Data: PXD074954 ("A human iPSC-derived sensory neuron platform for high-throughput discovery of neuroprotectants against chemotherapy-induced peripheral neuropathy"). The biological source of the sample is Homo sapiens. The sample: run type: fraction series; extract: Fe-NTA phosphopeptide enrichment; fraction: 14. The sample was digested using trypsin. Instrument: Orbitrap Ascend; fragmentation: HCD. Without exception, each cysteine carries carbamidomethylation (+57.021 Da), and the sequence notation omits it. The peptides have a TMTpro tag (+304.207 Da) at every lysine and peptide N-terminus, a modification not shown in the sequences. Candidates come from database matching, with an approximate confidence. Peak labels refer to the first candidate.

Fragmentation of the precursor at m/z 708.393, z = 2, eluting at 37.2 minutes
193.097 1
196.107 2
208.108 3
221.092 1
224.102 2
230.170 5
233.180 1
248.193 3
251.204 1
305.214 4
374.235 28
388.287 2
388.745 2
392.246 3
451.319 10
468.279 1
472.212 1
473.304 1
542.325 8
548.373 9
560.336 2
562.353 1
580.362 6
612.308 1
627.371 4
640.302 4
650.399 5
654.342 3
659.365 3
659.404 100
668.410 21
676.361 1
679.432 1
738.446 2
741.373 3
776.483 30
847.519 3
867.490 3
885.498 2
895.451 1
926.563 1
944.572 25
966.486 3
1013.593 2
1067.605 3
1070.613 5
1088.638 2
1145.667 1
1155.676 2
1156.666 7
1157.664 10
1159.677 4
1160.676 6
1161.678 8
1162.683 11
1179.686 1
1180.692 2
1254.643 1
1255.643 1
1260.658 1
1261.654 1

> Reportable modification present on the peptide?
Yes. Present: phosphorylation on S1.

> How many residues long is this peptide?
Peptide length = 7 residues.

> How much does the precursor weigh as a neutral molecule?
1414.771 Da, from (m/z − 1.00728) × 2.

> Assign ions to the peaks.
305.214 → cleaved tag
388.745 → y4²⁺
451.319 → y1
472.212 → b1
542.325 → b3-H3PO4
562.353 → y2-H2O
580.362 → y2
612.308 → a3
640.302 → b3
659.404 → precursor-H3PO4²⁺
679.432 → y3
738.446 → b5-H3PO4
776.483 → y4
847.519 → y5
867.490 → b6-H3PO4
926.563 → y6-H2O
944.572 → y6

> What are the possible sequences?
S[+79.9663]PAPVEK
ID confidence: 99%
Other possibilities: nothing close

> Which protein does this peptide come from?
Zinc finger protein 608 (ZNF608, Q9ULD9), residues 1430 to 1436; the same sequence is also encoded elsewhere (other genes: 1).